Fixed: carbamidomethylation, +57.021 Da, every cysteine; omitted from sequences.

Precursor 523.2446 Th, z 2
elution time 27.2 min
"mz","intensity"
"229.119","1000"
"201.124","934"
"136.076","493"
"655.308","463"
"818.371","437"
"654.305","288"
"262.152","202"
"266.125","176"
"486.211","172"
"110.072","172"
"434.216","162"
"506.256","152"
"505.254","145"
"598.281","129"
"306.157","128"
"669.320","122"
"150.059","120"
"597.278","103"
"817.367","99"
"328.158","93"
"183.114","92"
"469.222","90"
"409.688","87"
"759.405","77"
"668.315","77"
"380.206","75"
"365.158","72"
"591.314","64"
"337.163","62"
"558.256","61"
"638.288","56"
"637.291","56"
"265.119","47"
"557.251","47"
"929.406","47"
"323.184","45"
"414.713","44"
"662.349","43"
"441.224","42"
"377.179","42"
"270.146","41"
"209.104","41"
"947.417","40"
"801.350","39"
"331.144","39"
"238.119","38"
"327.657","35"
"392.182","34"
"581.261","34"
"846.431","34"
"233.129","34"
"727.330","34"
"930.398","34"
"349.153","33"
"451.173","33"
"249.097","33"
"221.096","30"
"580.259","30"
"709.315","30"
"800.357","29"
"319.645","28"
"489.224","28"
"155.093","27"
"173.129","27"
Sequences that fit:
1. VEYPAHQAM [0.99]
Modified residues: none | Formula: C46H68N12O14S | Precursor mass error: +4.6 ppm | Matched intensity: 56% | Cleavages seen: 7 of 8 | Protein match: Neuroendocrine protein 7B2 (SCG5, P05408) | Location: 58-66 | Taxon: Homo sapiens | Measured neutral mass: 1044.475 Da | Residues whose order the peaks leave open: V1-E2
Interpreted peaks: 110.072 [imm. H] | 136.076 [imm. Y] | 150.059 [y1] | 201.124 [a2] | 209.104 [internal AH] | 221.096 [y2] | 229.119 [b2] | 266.125 [internal HQ] | 306.157 [internal PAH] | 327.657 [y6++] | 331.144 [y3-H2O] | 337.163 [internal AHQ] | 349.153 [y3] | 392.182 [b3] | 434.216 [internal PAHQ] | 469.222 [internal YPAH] | 486.211 [y4] | 505.254 [internal PAHQA] | 557.251 [y5] | 654.305 [y6] | 817.367 [y7]

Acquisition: The sample was sourced from Homo sapiens. Precursor fragmentation: HCD.